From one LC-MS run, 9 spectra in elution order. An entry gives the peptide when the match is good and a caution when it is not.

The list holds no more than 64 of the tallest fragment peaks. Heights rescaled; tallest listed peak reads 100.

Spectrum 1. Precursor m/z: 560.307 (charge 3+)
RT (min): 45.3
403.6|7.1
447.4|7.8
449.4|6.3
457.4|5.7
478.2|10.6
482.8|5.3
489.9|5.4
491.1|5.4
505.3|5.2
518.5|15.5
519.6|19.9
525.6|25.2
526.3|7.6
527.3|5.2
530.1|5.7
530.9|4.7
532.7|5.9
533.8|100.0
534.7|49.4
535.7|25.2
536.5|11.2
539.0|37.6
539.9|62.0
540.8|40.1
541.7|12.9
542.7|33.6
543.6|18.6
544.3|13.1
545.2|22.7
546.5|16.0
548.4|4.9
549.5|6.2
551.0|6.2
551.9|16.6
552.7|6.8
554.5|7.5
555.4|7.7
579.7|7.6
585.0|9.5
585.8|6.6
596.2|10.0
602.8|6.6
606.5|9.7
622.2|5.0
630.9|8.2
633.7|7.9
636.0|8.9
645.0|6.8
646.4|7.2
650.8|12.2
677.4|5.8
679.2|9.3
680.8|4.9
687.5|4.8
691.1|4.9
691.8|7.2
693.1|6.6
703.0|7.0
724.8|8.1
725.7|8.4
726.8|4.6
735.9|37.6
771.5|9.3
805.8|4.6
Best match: HC[Carbamidomethyl]AVPQLIATLKN[Deamidated]GR
Match confidence: speculative, 30%
Next best: something else (fair, 70%)
Fragment assignments:
403.6|7.1 = n/a
447.4|7.8 = n/a
449.4|6.3 = n/a
457.4|5.7 = n/a
478.2|10.6 = n/a
482.8|5.3 = n/a
489.9|5.4 = n/a
491.1|5.4 = n/a
505.3|5.2 = n/a
518.5|15.5 = n/a
519.6|19.9 = n/a
525.6|25.2 = n/a
526.3|7.6 = n/a
527.3|5.2 = n/a
530.1|5.7 = n/a
530.9|4.7 = n/a
532.7|5.9 = n/a
533.8|100.0 = n/a
534.7|49.4 = n/a
535.7|25.2 = n/a
536.5|11.2 = n/a
539.0|37.6 = n/a
539.9|62.0 = n/a
540.8|40.1 = n/a
541.7|12.9 = n/a
542.7|33.6 = n/a
543.6|18.6 = n/a
544.3|13.1 = n/a
545.2|22.7 = n/a
546.5|16.0 = n/a
548.4|4.9 = n/a
549.5|6.2 = n/a
551.0|6.2 = n/a
551.9|16.6 = n/a
552.7|6.8 = n/a
554.5|7.5 = n/a
555.4|7.7 = n/a
579.7|7.6 = n/a
585.0|9.5 = n/a
585.8|6.6 = n/a
596.2|10.0 = n/a
602.8|6.6 = n/a
606.5|9.7 = y11++
622.2|5.0 = n/a
630.9|8.2 = n/a
633.7|7.9 = n/a
636.0|8.9 = n/a
645.0|6.8 = n/a
646.4|7.2 = n/a
650.8|12.2 = n/a
677.4|5.8 = n/a
679.2|9.3 = n/a
680.8|4.9 = n/a
687.5|4.8 = n/a
691.1|4.9 = n/a
691.8|7.2 = n/a
693.1|6.6 = n/a
703.0|7.0 = n/a
724.8|8.1 = b13++
725.7|8.4 = n/a
726.8|4.6 = n/a
735.9|37.6 = n/a
771.5|9.3 = y14++
805.8|4.6 = n/a

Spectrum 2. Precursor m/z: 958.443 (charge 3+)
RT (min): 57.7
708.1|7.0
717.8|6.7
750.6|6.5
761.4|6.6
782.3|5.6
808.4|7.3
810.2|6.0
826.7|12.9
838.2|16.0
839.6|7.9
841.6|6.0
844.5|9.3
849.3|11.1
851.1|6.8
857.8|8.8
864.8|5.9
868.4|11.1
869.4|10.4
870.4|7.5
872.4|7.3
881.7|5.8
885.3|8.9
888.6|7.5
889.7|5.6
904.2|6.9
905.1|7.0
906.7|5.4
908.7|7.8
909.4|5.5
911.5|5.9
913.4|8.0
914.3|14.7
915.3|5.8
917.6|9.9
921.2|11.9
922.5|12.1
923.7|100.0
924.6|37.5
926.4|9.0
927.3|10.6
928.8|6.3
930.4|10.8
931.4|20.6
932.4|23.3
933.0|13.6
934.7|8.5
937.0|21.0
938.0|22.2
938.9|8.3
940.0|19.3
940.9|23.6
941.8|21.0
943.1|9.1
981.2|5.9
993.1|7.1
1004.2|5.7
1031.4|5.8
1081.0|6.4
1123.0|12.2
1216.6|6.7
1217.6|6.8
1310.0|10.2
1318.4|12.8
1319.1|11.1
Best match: unidentified

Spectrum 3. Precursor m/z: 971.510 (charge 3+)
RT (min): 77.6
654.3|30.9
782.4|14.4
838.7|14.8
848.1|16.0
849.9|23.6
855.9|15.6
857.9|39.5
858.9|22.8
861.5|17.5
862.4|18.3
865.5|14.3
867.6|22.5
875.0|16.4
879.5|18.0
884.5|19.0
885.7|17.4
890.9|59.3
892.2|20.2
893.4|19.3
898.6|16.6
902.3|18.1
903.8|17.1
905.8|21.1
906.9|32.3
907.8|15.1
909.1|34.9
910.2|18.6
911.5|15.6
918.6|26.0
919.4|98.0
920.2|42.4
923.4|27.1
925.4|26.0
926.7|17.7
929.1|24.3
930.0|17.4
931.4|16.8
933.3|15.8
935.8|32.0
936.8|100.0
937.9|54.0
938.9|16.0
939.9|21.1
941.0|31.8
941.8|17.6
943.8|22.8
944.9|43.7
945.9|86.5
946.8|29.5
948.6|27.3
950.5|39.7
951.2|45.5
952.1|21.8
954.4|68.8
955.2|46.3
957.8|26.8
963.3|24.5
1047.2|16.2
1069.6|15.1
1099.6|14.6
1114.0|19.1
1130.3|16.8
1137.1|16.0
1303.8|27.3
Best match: NLPENHIDLPGPALWTPQASHHRRR
Match confidence: speculative, 25%
Next best: [Carbamidomethyl]-HLIEDLIIESSKFPAAQPPDPNQPAK (speculative, 5%); something else (fair, 70%)
More than one sequence is compatible with the scan.
Fragment assignments (best match):
654.3|30.9 = n/a
782.4|14.4 = n/a
838.7|14.8 = n/a
848.1|16.0 = n/a
849.9|23.6 = n/a
855.9|15.6 = n/a
857.9|39.5 = n/a
858.9|22.8 = n/a
861.5|17.5 = n/a
862.4|18.3 = n/a
865.5|14.3 = n/a
867.6|22.5 = n/a
875.0|16.4 = n/a
879.5|18.0 = n/a
884.5|19.0 = n/a
885.7|17.4 = n/a
890.9|59.3 = n/a
892.2|20.2 = n/a
893.4|19.3 = n/a
898.6|16.6 = n/a
902.3|18.1 = n/a
903.8|17.1 = n/a
905.8|21.1 = n/a
906.9|32.3 = n/a
907.8|15.1 = n/a
909.1|34.9 = n/a
910.2|18.6 = n/a
911.5|15.6 = n/a
918.6|26.0 = n/a
919.4|98.0 = y7
920.2|42.4 = n/a
923.4|27.1 = n/a
925.4|26.0 = n/a
926.7|17.7 = n/a
929.1|24.3 = n/a
930.0|17.4 = n/a
931.4|16.8 = n/a
933.3|15.8 = n/a
935.8|32.0 = n/a
936.8|100.0 = n/a
937.9|54.0 = n/a
938.9|16.0 = n/a
939.9|21.1 = n/a
941.0|31.8 = n/a
941.8|17.6 = n/a
943.8|22.8 = n/a
944.9|43.7 = n/a
945.9|86.5 = n/a
946.8|29.5 = n/a
948.6|27.3 = n/a
950.5|39.7 = n/a
951.2|45.5 = n/a
952.1|21.8 = n/a
954.4|68.8 = n/a
955.2|46.3 = n/a
957.8|26.8 = n/a
963.3|24.5 = n/a
1047.2|16.2 = n/a
1069.6|15.1 = n/a
1099.6|14.6 = n/a
1114.0|19.1 = n/a
1130.3|16.8 = n/a
1137.1|16.0 = n/a
1303.8|27.3 = n/a

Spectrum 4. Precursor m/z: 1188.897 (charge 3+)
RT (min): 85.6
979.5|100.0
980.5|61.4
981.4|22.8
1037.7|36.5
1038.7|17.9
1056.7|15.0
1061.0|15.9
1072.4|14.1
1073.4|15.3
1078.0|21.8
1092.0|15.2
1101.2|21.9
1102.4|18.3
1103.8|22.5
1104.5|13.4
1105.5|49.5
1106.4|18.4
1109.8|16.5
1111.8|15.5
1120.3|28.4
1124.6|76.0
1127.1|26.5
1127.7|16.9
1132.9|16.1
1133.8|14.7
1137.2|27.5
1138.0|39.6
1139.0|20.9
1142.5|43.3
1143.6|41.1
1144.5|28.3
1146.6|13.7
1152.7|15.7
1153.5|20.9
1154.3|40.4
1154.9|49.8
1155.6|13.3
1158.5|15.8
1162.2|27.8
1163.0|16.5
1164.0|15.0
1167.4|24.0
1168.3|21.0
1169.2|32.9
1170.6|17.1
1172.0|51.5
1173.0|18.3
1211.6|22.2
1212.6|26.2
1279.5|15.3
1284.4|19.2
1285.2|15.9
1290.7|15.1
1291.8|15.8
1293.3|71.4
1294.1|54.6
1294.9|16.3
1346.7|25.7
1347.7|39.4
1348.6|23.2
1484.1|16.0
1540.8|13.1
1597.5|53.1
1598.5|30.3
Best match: LYDVC[Carbamidomethyl]PHVSDSGLFFDDSYGFYPGQ[Deamidated]VLIGPAK
Match confidence: tentative, 60%
Next best: LYDVC[Carbamidomethyl]PHVSDSGLFFDDSYGFYPGQVLIGPAK isolated at M+1 (speculative, 15%); something else (speculative, 25%)
A deamidated peptide is hard to tell from a heavier isotope of the unmodified one.
Fragment assignments (best match):
979.5|100.0 = n/a
980.5|61.4 = n/a
981.4|22.8 = n/a
1037.7|36.5 = n/a
1038.7|17.9 = n/a
1056.7|15.0 = n/a
1061.0|15.9 = n/a
1072.4|14.1 = n/a
1073.4|15.3 = n/a
1078.0|21.8 = n/a
1092.0|15.2 = n/a
1101.2|21.9 = n/a
1102.4|18.3 = n/a
1103.8|22.5 = n/a
1104.5|13.4 = n/a
1105.5|49.5 = n/a
1106.4|18.4 = n/a
1109.8|16.5 = n/a
1111.8|15.5 = n/a
1120.3|28.4 = n/a
1124.6|76.0 = n/a
1127.1|26.5 = n/a
1127.7|16.9 = n/a
1132.9|16.1 = n/a
1133.8|14.7 = n/a
1137.2|27.5 = n/a
1138.0|39.6 = b20++
1139.0|20.9 = n/a
1142.5|43.3 = n/a
1143.6|41.1 = n/a
1144.5|28.3 = n/a
1146.6|13.7 = y21++
1152.7|15.7 = n/a
1153.5|20.9 = n/a
1154.3|40.4 = n/a
1154.9|49.8 = n/a
1155.6|13.3 = n/a
1158.5|15.8 = n/a
1162.2|27.8 = n/a
1163.0|16.5 = n/a
1164.0|15.0 = n/a
1167.4|24.0 = n/a
1168.3|21.0 = n/a
1169.2|32.9 = n/a
1170.6|17.1 = n/a
1172.0|51.5 = n/a
1173.0|18.3 = n/a
1211.6|22.2 = b21++
1212.6|26.2 = n/a
1279.5|15.3 = n/a
1284.4|19.2 = n/a
1285.2|15.9 = n/a
1290.7|15.1 = y12
1291.8|15.8 = n/a
1293.3|71.4 = b22++
1294.1|54.6 = n/a
1294.9|16.3 = n/a
1346.7|25.7 = n/a
1347.7|39.4 = y13
1348.6|23.2 = y13 13C
1484.1|16.0 = b26++
1540.8|13.1 = b27++
1597.5|53.1 = b28++ or y15
1598.5|30.3 = n/a

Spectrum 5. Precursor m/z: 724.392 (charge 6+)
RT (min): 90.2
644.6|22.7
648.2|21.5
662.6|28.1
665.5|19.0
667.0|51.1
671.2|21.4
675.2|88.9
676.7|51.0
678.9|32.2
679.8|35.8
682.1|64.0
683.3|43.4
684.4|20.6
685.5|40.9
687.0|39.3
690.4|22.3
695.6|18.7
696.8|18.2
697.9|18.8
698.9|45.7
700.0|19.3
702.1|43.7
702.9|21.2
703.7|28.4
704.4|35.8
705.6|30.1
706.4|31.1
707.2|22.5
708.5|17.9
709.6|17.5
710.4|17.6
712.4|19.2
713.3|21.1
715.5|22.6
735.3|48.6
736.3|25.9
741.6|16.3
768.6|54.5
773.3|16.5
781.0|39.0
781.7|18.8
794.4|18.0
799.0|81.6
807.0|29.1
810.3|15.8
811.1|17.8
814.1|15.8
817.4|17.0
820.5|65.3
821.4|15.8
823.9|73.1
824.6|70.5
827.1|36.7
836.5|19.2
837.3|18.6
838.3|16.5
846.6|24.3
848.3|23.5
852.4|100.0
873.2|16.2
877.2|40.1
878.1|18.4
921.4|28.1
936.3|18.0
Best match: unidentified

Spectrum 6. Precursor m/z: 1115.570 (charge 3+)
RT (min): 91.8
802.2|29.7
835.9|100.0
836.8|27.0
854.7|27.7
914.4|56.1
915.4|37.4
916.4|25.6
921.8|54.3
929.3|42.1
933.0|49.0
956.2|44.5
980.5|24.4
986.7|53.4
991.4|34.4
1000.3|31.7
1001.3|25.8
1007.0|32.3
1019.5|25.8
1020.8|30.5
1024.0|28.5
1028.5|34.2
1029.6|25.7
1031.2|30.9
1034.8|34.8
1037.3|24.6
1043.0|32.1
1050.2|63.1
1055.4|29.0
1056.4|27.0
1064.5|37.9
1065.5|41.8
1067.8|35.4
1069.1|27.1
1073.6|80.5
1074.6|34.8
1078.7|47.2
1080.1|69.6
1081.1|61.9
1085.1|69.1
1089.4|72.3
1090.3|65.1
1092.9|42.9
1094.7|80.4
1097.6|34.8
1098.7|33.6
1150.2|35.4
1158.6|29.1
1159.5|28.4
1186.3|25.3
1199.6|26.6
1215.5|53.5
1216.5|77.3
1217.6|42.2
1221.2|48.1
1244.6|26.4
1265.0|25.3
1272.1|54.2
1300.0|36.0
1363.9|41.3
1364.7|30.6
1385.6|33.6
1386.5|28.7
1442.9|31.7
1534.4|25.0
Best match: TLLEGYFHILNADWPTSPSSSPEEALVTLR isolated at M+1
Match confidence: fair, 80%
Next best: something else (speculative, 20%)
Fragment assignments:
802.2|29.7 = n/a
835.9|100.0 = y16++
836.8|27.0 = n/a
854.7|27.7 = n/a
914.4|56.1 = n/a
915.4|37.4 = n/a
916.4|25.6 = n/a
921.8|54.3 = n/a
929.3|42.1 = y17++
933.0|49.0 = n/a
956.2|44.5 = n/a
980.5|24.4 = n/a
986.7|53.4 = y18++
991.4|34.4 = n/a
1000.3|31.7 = n/a
1001.3|25.8 = n/a
1007.0|32.3 = n/a
1019.5|25.8 = b18-H2O++
1020.8|30.5 = n/a
1024.0|28.5 = n/a
1028.5|34.2 = b18++
1029.6|25.7 = n/a
1031.2|30.9 = n/a
1034.8|34.8 = n/a
1037.3|24.6 = n/a
1043.0|32.1 = n/a
1050.2|63.1 = n/a
1055.4|29.0 = n/a
1056.4|27.0 = n/a
1064.5|37.9 = n/a
1065.5|41.8 = n/a
1067.8|35.4 = n/a
1069.1|27.1 = n/a
1073.6|80.5 = n/a
1074.6|34.8 = n/a
1078.7|47.2 = n/a
1080.1|69.6 = n/a
1081.1|61.9 = n/a
1085.1|69.1 = n/a
1089.4|72.3 = n/a
1090.3|65.1 = n/a
1092.9|42.9 = n/a
1094.7|80.4 = n/a
1097.6|34.8 = n/a
1098.7|33.6 = n/a
1150.2|35.4 = n/a
1158.6|29.1 = n/a
1159.5|28.4 = n/a
1186.3|25.3 = n/a
1199.6|26.6 = n/a
1215.5|53.5 = n/a
1216.5|77.3 = n/a
1217.6|42.2 = n/a
1221.2|48.1 = n/a
1244.6|26.4 = n/a
1265.0|25.3 = n/a
1272.1|54.2 = b23++
1300.0|36.0 = n/a
1363.9|41.3 = n/a
1364.7|30.6 = n/a
1385.6|33.6 = y13
1386.5|28.7 = y13 13C
1442.9|31.7 = n/a
1534.4|25.0 = n/a

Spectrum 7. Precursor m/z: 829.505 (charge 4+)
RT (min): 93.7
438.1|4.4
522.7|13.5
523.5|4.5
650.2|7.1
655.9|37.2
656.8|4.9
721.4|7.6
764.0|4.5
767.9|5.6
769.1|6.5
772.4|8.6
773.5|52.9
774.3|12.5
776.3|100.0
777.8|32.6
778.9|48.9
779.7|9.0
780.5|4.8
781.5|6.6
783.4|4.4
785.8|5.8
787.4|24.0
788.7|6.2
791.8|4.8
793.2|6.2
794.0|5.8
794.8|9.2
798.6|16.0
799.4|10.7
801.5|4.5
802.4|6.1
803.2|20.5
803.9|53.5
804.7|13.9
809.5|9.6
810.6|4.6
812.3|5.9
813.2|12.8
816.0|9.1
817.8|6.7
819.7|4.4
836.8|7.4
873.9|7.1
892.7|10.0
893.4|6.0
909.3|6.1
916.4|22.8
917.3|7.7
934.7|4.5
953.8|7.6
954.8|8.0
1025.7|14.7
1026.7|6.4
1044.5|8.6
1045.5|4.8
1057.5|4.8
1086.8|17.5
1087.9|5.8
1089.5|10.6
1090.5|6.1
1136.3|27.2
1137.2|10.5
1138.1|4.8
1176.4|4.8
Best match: no confident match

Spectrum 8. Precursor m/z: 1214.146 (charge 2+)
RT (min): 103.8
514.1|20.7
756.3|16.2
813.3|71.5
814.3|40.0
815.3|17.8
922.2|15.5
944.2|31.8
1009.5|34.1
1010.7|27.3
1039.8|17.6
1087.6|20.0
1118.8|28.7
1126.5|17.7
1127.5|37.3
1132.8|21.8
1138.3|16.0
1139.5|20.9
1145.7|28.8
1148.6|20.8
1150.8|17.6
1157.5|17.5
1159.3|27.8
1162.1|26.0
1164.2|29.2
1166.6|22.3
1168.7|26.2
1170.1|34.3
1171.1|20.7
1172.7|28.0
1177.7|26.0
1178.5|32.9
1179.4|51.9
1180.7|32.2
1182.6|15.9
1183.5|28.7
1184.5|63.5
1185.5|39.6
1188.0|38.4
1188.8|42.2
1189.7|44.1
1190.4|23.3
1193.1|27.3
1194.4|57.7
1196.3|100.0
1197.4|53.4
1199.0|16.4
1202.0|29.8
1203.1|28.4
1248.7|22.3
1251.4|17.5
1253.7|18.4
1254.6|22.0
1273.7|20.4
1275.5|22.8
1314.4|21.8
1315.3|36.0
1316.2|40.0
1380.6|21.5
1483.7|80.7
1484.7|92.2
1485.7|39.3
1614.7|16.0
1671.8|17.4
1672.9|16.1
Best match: [Carbamidomethyl]-DIEVLEGMPLFAELSGNLVPVK
Match confidence: speculative, 30%
Next best: something else (fair, 70%)
Fragment assignments:
514.1|20.7 = b4
756.3|16.2 = b6
813.3|71.5 = y8 or b7
814.3|40.0 = n/a
815.3|17.8 = n/a
922.2|15.5 = n/a
944.2|31.8 = b8
1009.5|34.1 = n/a
1010.7|27.3 = n/a
1039.8|17.6 = n/a
1087.6|20.0 = n/a
1118.8|28.7 = n/a
1126.5|17.7 = y11
1127.5|37.3 = n/a
1132.8|21.8 = n/a
1138.3|16.0 = n/a
1139.5|20.9 = n/a
1145.7|28.8 = n/a
1148.6|20.8 = n/a
1150.8|17.6 = n/a
1157.5|17.5 = n/a
1159.3|27.8 = n/a
1162.1|26.0 = n/a
1164.2|29.2 = n/a
1166.6|22.3 = n/a
1168.7|26.2 = n/a
1170.1|34.3 = n/a
1171.1|20.7 = n/a
1172.7|28.0 = n/a
1177.7|26.0 = n/a
1178.5|32.9 = n/a
1179.4|51.9 = n/a
1180.7|32.2 = n/a
1182.6|15.9 = n/a
1183.5|28.7 = n/a
1184.5|63.5 = n/a
1185.5|39.6 = n/a
1188.0|38.4 = n/a
1188.8|42.2 = n/a
1189.7|44.1 = n/a
1190.4|23.3 = n/a
1193.1|27.3 = n/a
1194.4|57.7 = n/a
1196.3|100.0 = n/a
1197.4|53.4 = n/a
1199.0|16.4 = n/a
1202.0|29.8 = n/a
1203.1|28.4 = n/a
1248.7|22.3 = n/a
1251.4|17.5 = n/a
1253.7|18.4 = n/a
1254.6|22.0 = n/a
1273.7|20.4 = y12
1275.5|22.8 = n/a
1314.4|21.8 = n/a
1315.3|36.0 = n/a
1316.2|40.0 = n/a
1380.6|21.5 = n/a
1483.7|80.7 = y14
1484.7|92.2 = y14 13C
1485.7|39.3 = n/a
1614.7|16.0 = y15 or b14
1671.8|17.4 = y16
1672.9|16.1 = y16 13C

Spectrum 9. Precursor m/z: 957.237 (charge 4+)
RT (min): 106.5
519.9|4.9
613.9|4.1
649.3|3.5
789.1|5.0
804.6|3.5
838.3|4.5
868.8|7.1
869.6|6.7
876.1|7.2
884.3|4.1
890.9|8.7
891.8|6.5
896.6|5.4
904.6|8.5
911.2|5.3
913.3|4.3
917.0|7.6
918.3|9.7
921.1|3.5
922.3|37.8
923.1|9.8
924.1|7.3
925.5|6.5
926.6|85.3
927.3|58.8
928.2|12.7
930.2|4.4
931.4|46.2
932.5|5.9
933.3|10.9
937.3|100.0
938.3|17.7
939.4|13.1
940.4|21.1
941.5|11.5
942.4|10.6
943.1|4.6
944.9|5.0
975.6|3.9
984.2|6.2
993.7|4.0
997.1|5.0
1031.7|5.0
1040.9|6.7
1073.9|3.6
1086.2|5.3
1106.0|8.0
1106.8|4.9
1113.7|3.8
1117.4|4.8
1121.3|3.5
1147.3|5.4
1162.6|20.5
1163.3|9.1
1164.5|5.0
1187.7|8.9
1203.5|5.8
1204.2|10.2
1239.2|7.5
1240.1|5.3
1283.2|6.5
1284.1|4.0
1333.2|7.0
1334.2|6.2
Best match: none found

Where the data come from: Proteolysis was carried out with trypsin. The peptide ions were fragmented by CID. Low-resolution MS/MS; allow 0.5 m/z on fragment masses.